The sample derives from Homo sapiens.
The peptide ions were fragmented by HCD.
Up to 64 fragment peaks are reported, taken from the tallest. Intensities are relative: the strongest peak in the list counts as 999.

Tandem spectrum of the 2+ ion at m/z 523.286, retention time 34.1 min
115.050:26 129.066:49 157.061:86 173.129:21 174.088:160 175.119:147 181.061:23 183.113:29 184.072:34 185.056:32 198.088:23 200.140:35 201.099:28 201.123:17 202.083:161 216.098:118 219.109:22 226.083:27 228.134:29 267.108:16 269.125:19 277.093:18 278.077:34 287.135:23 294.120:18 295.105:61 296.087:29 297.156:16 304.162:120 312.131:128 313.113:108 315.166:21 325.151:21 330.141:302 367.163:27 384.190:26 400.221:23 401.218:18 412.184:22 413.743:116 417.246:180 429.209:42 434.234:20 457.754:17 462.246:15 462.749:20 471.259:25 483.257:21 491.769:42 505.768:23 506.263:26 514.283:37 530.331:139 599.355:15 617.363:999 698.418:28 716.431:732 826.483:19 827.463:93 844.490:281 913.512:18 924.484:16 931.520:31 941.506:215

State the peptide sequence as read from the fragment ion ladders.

Precursor (2+) at m/z 523.286: neutral mass 1044.557 Da.

y ladder, read from the C-terminal end, beginning with water plus a proton (19.018):
y1 175.119: +156.101 = R
y2 304.162: +129.043 = E
y3 417.246: +113.084 = L/I
y4 530.331: +113.085 = L/I
y5 617.363: +87.032 = S
y6 716.431: +99.068 = V
y7 844.490: +128.059 = Q
y8 931.520: +87.030 = S
Beyond the last y ion, up to the whole peptide (MH+): 114.04 = N

Stepping through the b ions from the N-terminus, beginning from a proton (1.007):
b2 202.083: +201.076 = a gap (could be N + S, in either order)
b3 330.141: +128.058 = Q
b4 429.209: +99.068 = V

So the match is NSQVSLIER, and its mass works out to 1044.556 Da. Note that the steps do not separate L from I.

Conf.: secure
Assigned peaks: 175.119 y1 | 304.162 y2 | 417.246 y3 | 530.331 y4 | 617.363 y5 | 716.431 y6 | 844.490 y7 | 931.520 y8 | 202.083 b2 | 330.141 b3 | 429.209 b4 | 287.135 y2-NH3 | 400.221 y3-NH3 | 599.355 y5-H2O | 698.418 y6-H2O | 826.483 y7-H2O | 827.463 y7-NH3 | 413.743 y7-H2O^2 | 913.512 y8-H2O | 457.754 y8-NH3^2 | 184.072 b2-H2O | 185.056 b2-NH3 | 312.131 b3-H2O | 313.113 b3-NH3 | 412.184 b4-NH3 | 174.088 a2 | 401.218 a4 | 514.283 parent-H2O^2 | 173.129 int SL-CO | 183.113 int SL-H2O | 198.088 int SQ-H2O | 200.140 int QV-CO | 201.123 int SL | 216.098 int SQ | 228.134 int QV | 297.156 int SQV-H2O | 315.166 int SQV